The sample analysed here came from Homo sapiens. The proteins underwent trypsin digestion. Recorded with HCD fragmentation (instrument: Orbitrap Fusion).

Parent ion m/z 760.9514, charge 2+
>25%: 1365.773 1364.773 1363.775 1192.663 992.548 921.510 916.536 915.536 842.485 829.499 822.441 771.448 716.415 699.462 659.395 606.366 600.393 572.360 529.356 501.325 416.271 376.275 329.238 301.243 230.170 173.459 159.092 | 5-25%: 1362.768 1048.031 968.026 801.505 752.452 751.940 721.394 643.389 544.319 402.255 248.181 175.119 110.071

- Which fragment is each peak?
  intact tag: 230.170
a1: 301.243
b1: 329.238
y1: 376.275
b2: 416.271
b3: 529.356
y8-18(2+): 544.319
b4: 600.393
y3: 606.366
b5: 699.462
y4: 721.394
parent-18(2+): 751.940
y5: 822.441
b7: 915.536
y6: 921.510
y7: 992.548
y9: 1192.663

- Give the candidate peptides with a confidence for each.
  [TMT6plex]-VSLAVTDTEK[TMT6plex]
ID confidence: 99%
Alternatives: none

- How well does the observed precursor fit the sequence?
  Since the calculated m/z is 760.9504, the error works out to +1.3 ppm.